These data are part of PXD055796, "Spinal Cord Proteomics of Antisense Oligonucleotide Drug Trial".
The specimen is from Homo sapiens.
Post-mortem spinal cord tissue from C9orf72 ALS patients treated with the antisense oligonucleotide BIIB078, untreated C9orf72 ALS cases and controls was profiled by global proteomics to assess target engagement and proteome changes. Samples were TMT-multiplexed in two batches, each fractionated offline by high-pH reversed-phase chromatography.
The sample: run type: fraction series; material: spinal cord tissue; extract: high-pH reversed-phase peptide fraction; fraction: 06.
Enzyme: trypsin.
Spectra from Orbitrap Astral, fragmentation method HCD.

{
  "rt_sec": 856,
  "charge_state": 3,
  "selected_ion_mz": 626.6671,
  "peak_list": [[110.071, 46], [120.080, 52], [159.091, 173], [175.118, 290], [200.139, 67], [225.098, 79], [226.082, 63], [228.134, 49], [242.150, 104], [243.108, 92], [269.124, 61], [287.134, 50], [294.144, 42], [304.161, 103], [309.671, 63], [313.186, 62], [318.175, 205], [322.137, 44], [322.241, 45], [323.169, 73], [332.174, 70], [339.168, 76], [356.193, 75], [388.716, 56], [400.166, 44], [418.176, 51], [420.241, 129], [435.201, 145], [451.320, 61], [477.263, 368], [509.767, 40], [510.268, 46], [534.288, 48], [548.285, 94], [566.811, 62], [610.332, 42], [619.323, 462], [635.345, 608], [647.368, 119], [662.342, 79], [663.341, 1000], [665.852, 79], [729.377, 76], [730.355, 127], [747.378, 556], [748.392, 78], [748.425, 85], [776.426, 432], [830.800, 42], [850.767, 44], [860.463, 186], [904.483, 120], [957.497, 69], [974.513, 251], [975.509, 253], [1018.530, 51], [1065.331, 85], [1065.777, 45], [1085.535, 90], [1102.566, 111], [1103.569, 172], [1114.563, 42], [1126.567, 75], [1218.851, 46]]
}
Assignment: [TMTpro]-DGWIQNLQALMER
Estimated probability: 99%
PTMs: a TMTpro tag on the N-terminus; Molecular formula: C76[13C]7H133N21[15N]2O24S; Calculated monoisotopic mass: 1876.9790 Da; Precursor mass error: +0.2 ppm; Intensity explained: 73%; Backbone bonds with an ion: 12 of 12; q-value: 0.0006; Residues the ladder does not order: none
Peaks accounted for: 159.091 (imm. W), 175.118 (y1), 200.139 (NL-CO internal), 228.134 (NL internal), 242.150 (IQ internal), 243.108 (QN internal), 287.134 (y2-NH3), 304.161 (y2), 313.186 (LQA internal), 356.193 (IQN internal), 418.176 (y3-NH3), 420.241 (b1), 435.201 (y3), 477.263 (b2), 548.285 (y4), 619.323 (y5), 635.345 (a3), 663.341 (b3), 729.377 (y6-H2O), 730.355 (y6-NH3), 747.378 (y6), 748.425 (a4), 776.426 (b4), 860.463 (y7), 904.483 (b5), 974.513 (y8), 975.509 (y8 M+1), 1018.530 (b6), 1085.535 (y9-NH3), 1102.566 (y9)